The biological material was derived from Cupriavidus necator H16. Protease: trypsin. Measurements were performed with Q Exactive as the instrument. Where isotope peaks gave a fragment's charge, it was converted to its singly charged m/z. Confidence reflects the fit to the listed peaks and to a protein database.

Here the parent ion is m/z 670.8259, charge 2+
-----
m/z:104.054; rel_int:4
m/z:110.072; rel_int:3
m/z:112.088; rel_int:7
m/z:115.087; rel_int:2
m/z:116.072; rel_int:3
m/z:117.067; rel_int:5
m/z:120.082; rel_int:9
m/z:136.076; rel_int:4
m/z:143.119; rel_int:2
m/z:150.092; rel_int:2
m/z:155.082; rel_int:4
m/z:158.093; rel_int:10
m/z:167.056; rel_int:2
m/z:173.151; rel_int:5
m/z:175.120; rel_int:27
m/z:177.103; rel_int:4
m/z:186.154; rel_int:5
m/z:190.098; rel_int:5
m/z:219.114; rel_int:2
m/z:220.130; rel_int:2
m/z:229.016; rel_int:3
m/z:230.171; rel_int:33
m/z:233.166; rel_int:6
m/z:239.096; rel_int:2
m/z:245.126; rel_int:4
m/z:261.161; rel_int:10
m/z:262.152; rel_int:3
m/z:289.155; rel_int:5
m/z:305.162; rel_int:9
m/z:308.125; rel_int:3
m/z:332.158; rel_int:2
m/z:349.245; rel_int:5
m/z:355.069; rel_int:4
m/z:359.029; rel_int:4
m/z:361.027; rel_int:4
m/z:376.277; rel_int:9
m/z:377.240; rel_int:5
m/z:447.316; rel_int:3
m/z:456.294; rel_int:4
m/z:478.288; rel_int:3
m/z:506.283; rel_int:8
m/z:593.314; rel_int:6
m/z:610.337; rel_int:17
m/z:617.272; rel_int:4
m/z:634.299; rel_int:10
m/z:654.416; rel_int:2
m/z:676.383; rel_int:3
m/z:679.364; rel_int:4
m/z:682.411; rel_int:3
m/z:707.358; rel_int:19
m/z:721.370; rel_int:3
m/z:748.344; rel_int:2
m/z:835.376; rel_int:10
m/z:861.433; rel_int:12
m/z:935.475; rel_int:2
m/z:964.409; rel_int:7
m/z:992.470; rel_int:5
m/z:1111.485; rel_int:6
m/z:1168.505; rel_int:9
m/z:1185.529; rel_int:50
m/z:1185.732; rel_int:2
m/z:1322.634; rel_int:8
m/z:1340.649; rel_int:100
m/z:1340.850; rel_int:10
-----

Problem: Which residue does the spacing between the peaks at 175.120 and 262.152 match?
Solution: The step is 87.032; serine (S) has residue mass 87.032 and matches it.

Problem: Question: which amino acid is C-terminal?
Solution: Arginine (R)

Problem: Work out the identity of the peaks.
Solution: 104.054 immonium M, 112.088 immonium R-NH3, 120.082 immonium F, 158.093 y1-NH3, 175.120 y1, 230.171 whole tag, 245.126 y2-NH3, 262.152 y2, 332.158 y3-NH3, 349.245 a1, 377.240 b1, 478.288 a2, 506.283 b2, 593.314 b3, 617.272 y6-NH3, 634.299 y6, 679.364 a4, 707.358 b4, 748.344 y7, 835.376 y8, 861.433 b6, 992.470 b7, 1340.649 p

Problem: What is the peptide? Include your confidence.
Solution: [+229.1629]-FESNPGMSSR
Match probability: 0.99

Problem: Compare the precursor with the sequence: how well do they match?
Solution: Taking 670.8269 as the calculated m/z, the error equals -1.6 ppm.

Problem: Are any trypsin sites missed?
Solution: None.

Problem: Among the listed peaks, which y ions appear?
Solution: y1, y2, y6, y7 and y8.

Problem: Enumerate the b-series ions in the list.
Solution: b1, b2, b3, b4, b6 and b7.